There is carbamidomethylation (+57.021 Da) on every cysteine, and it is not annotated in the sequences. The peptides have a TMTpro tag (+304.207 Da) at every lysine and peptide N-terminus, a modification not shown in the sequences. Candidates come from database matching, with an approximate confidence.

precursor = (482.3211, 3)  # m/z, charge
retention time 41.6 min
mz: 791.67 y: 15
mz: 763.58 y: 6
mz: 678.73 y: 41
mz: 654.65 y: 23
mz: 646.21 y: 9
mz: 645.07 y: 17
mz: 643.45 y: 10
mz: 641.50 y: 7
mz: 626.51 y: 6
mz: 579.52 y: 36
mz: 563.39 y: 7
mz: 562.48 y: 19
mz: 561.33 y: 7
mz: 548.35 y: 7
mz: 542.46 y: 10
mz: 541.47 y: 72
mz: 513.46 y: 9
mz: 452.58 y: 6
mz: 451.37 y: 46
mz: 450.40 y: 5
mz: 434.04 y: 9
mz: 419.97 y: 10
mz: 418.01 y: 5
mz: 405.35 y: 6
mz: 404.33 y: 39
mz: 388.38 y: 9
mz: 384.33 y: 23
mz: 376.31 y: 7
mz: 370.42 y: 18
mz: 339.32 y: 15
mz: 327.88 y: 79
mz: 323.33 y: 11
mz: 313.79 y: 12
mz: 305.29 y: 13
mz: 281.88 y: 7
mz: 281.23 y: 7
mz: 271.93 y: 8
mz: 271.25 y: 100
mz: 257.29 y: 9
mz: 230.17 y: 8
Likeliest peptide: LHVLLNK
Confidence in the match: moderate, 80%
Competing matches: another sequence or form (very weak, 20%)
Neutral mass: 1443.941 Da
Peaks accounted for:
- b3++, 327.88
- y1, 451.37
- y3, 678.73
- b4++, 384.33
- b3, 654.65
- y4, 791.67
- a3, 626.51

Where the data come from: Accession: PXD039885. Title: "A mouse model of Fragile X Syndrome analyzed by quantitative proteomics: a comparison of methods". The sample under study is from Mus musculus. The study compares seven quantitative proteomics strategies (label-free DDA, BoxCar, DIA, and several TMTpro methods including MS2, SPS-MS3, real-time search and complementary ion quantification) on cerebellum from wild type and Fmr1 knockout mice, a model of Fragile X Syndrome. Four biological replicates per genotype, each pooled from three mice, were prepared. In TMT runs all samples of both genotypes are multiplexed in one run. Sample conditions: material: cerebellum; tmt mix: wild type and Fmr1 knockout. The proteins underwent trypsin digestion. Tandem mass spectra were obtained on Orbitrap Eclipse by means of HCD fragmentation. Fragments were measured at unit resolution, so match them within 0.5 m/z.